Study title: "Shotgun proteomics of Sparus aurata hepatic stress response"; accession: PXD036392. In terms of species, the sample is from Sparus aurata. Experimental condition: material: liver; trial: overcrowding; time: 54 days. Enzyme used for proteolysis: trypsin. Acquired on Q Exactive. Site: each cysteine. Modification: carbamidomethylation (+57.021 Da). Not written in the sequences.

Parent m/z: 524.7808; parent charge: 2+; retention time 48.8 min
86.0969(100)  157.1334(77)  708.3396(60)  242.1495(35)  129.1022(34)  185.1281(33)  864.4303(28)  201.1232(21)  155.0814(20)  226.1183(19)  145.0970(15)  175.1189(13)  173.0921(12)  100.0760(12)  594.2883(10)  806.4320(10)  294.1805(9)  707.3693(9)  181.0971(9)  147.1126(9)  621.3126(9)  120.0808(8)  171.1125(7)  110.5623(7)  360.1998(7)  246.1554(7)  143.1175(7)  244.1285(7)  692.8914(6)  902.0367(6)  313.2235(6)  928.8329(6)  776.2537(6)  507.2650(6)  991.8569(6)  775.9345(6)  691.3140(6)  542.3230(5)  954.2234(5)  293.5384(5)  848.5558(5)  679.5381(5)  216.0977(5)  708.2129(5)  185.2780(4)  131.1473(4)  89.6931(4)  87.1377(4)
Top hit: ALGVSNFNAR
Certainty: secure
Monoisotopic mass: 1047.5461 Da; Error: +0.9 ppm; Matched intensity: 61%; Bond coverage: 8 of 9; From protein: alcohol dehydrogenase (NADP(+)) (akr1a1a, A0A671VS04); Species: Sparus aurata; Precursor neutral mass: 1047.547 Da
Peak annotations: 175.1189 -> y1+ | 246.1554 -> y2+ | 360.1998 -> y3+ | 507.2650 -> y4+ | 621.3126 -> y5+ | 708.3396 -> y6+ | 864.4303 -> y8+ | 185.1281 -> b2+ | 242.1495 -> b3+ | 691.3140 -> y6-NH3+ | 157.1334 -> a2+ | 143.1175 -> internal-LG-CO | 171.1125 -> internal-LG | 226.1183 -> internal-GVS-H2O | 244.1285 -> internal-GVS | 86.0969 -> imm. L/I | 120.0808 -> imm. F